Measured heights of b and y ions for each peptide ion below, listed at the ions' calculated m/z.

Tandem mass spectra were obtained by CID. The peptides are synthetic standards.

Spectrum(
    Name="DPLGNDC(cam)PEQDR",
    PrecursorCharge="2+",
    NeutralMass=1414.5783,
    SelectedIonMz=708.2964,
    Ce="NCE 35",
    peaks=[
    (213.0870, 0.02, "b2"),
    (290.1459, 0.14, "y2"),
    (326.1711, 0.17, "b3"),
    (383.1925, 0.13, "b4"),
    (402.6689, 0.01, "y6++"),
    (418.2045, 0.08, "y3"),
    (497.2354, 0.16, "b5"),
    (517.2038, 0.03, "y8++"),
    (545.7145, 0.04, "y9++"),
    (547.2471, 0.05, "y4"),
    (602.2566, 0.44, "y10++"),
    (612.2624, 0.33, "b6"),
    (644.2998, 0.86, "y5"),
    (650.7830, 0.34, "y11++"),
    (772.2930, 0.37, "b7"),
    (804.3305, 0.59, "y6"),
    (869.3458, 0.02, "b8"),
    (919.3574, 0.37, "y7"),
    (998.3884, 0.07, "b9"),
    (1033.4004, 0.33, "y8"),
    (1090.4218, 1.00, "y9"),
    (1126.4470, 0.11, "b10"),
    (1203.5059, 0.11, "y10"),
    (1241.4739, 0.09, "b11")
]
)

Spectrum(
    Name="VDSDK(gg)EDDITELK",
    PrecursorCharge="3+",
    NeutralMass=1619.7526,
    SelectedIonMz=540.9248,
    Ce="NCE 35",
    peaks=[
    (215.1026, 0.19, "b2"),
    (245.6472, 0.01, "y4++"),
    (260.1969, 0.13, "y2"),
    (302.1347, 0.04, "b3"),
    (330.1534, 0.01, "b5++"),
    (359.7027, 0.03, "y6++"),
    (389.2395, 0.07, "y3"),
    (394.6747, 0.04, "b6++"),
    (417.1616, 0.11, "b4"),
    (452.1881, 0.17, "b7++"),
    (481.7375, 0.02, "y8++"),
    (490.2871, 0.63, "y4"),
    (509.7016, 0.21, "b8++"),
    (566.2437, 0.09, "b9++"),
    (603.3712, 0.40, "y5"),
    (616.7675, 0.04, "b10++"),
    (659.2995, 0.05, "b5"),
    (660.3199, 0.06, "y10++"),
    (681.2888, 0.22, "b11++"),
    (703.8359, 1.00, "y11++"),
    (718.3981, 0.22, "y6"),
    (737.8308, 0.03, "b12++"),
    (761.3494, 0.43, "y12++"),
    (788.3421, 0.06, "b6"),
    (833.4251, 0.16, "y7"),
    (903.3690, 0.03, "b7"),
    (962.4677, 0.03, "y8"),
    (1018.3960, 0.06, "b8"),
    (1131.4800, 0.01, "b9")
]
)

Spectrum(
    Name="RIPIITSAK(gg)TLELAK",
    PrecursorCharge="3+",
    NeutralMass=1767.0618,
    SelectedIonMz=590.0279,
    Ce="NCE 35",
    peaks=[
    (218.1499, 0.09, "y2"),
    (240.6683, 0.02, "b4++"),
    (270.1924, 0.18, "b2"),
    (287.1840, 0.05, "y5++"),
    (297.2103, 0.04, "b5++"),
    (331.2340, 0.27, "y3"),
    (337.7078, 0.03, "y6++"),
    (347.7342, 0.12, "b6++"),
    (367.2452, 0.05, "b3"),
    (391.2502, 0.06, "b7++"),
    (426.7687, 0.06, "b8++"),
    (458.7767, 0.36, "y7++"),
    (460.2766, 0.47, "y4"),
    (480.3293, 0.75, "b4"),
    (494.2953, 0.54, "y8++"),
    (537.8113, 0.50, "y9++"),
    (547.8376, 0.23, "b9++"),
    (573.3607, 0.40, "y5"),
    (593.4133, 0.25, "b5"),
    (598.3615, 0.03, "b10++"),
    (644.8772, 0.13, "y11++"),
    (654.9036, 0.13, "b11++"),
    (674.4083, 1.00, "y6"),
    (694.4610, 0.60, "b6"),
    (701.4192, 0.05, "y12++"),
    (719.4248, 0.35, "b12++"),
    (749.9456, 0.10, "y13++"),
    (775.9669, 0.42, "b13++"),
    (781.4930, 0.31, "b7"),
    (806.4876, 0.05, "y14++"),
    (811.4854, 0.47, "b14++"),
    (852.5302, 0.34, "b8"),
    (916.5462, 0.44, "y7"),
    (987.5833, 0.12, "y8"),
    (1074.6154, 0.11, "y9"),
    (1094.6681, 0.03, "b9"),
    (1175.6631, 0.06, "y10")
]
)

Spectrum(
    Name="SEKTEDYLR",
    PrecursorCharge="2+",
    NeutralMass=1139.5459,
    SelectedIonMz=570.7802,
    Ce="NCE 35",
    peaks=[
    (175.1190, 0.04, "y1"),
    (217.0819, 0.04, "b2"),
    (288.2030, 0.02, "y2"),
    (345.1768, 0.08, "b3"),
    (446.2245, 0.11, "b4"),
    (451.2664, 0.55, "y3"),
    (462.7429, 0.93, "y7++"),
    (527.2642, 0.05, "y8++"),
    (566.2933, 0.07, "y4"),
    (690.2941, 0.33, "b6"),
    (695.3359, 0.37, "y5"),
    (796.3835, 1.00, "y6"),
    (853.3574, 0.02, "b7"),
    (924.4785, 0.18, "y7"),
    (966.4415, 0.04, "b8")
]
)

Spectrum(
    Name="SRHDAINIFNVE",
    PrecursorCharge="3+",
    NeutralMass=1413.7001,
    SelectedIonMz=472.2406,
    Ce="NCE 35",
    peaks=[
    (148.0604, 0.05, "y1"),
    (247.1288, 0.02, "y2"),
    (454.2408, 0.05, "b8++"),
    (527.7751, 0.04, "b9++"),
    (584.7965, 0.28, "b10++"),
    (634.3307, 1.00, "b11++")
]
)